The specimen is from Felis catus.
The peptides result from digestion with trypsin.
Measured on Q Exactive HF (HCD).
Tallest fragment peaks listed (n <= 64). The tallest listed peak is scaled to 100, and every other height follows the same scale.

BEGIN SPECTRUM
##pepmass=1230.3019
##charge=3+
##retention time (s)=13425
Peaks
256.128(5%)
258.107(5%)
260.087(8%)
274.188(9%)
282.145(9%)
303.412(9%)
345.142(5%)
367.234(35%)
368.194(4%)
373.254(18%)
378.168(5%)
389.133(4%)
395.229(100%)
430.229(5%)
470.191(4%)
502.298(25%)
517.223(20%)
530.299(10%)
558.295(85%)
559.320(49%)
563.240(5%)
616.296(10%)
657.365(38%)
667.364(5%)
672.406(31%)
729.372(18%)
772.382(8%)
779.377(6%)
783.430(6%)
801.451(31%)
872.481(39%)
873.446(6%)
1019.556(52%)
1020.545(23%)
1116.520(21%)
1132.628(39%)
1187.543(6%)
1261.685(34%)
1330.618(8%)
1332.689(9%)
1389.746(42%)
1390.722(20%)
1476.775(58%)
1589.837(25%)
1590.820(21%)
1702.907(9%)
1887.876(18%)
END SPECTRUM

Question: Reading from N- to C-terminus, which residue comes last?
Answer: R = arginine.

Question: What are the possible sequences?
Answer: [-17.0265]-QAVLYVDSQEAALKESGDVLLSGAEIFAELGEVVR - firm

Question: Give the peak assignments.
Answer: y2 +VR 274.188; y3 +V 373.254; y4 +E 502.298; y5 +G 559.320; y6 +L 672.406; y7 +E 801.451; y8 +A 872.481; y9 +F 1019.556; y10 +I 1132.628; y11 +E 1261.685; y13 +GA 1389.746; y14 +S 1476.775; y15 +L 1589.837; y16 +L 1702.907; b3 +[-17.0265]-QAV 282.145; b4 +L 395.229; b5 +Y 558.295; b6 +V 657.365; b7 +D 772.382; b10 +SQE 1116.520; b11 +A 1187.543; b18 1887.876; y7-18 783.430; a4 367.234; a5 530.299; internal QE 258.107; internal SGD 260.087; internal SQE 345.142; internal YVD 378.168; internal ESGD 389.133

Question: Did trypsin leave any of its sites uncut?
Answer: Yes; the enzyme missed 1, after K14.

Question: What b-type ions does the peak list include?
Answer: b3, b4, b5, b6, b7, b10, b11 and b18.

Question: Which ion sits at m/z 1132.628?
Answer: m/z 1132.628 is y10: the last 10 residues (IFAELGEVVR), charge 1+.